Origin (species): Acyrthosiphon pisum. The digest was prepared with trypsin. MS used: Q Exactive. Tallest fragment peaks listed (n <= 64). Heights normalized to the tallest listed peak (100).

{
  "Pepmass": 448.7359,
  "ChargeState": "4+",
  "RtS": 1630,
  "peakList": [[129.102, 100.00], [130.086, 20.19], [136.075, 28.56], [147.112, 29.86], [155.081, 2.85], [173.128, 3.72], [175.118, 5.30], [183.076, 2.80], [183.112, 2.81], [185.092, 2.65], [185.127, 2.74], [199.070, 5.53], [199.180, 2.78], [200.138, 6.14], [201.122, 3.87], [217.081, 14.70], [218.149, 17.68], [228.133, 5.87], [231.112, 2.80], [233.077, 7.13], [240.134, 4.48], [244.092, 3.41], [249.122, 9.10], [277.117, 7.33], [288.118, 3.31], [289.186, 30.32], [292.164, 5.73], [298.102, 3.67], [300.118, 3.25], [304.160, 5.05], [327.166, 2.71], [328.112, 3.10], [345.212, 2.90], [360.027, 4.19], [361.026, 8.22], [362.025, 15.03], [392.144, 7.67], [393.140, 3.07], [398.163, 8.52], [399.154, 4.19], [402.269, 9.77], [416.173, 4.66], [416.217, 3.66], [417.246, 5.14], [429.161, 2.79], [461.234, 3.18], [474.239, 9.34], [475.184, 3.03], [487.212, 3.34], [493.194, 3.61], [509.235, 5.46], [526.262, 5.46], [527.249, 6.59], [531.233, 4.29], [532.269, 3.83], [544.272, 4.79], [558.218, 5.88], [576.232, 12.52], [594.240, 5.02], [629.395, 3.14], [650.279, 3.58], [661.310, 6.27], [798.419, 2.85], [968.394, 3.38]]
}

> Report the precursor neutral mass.
1790.914 Da, from (m/z − 1.00728) × 4.

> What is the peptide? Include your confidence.
YKNEDEQQKNIIAAK - 99%

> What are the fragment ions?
{"129.102": "y1-H2O+", "130.086": "y1-NH3+", "136.075": "immonium Y", "147.112": "y1+", "200.138": "y2-H2O+", "201.122": "y2-NH3+", "218.149": "y2+", "289.186": "y3+", "292.164": "b2+", "402.269": "y4+", "487.212": "KNED internal", "629.395": "y6+", "650.279": "b5+"}

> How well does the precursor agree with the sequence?
-1.0 ppm, based on a calculated m/z of 448.7363.

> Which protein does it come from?
Heat shock 70 kDa protein cognate 4 (A0A8R2A6W2), residues 526 to 540; the same sequence is also encoded elsewhere (other genes: 1).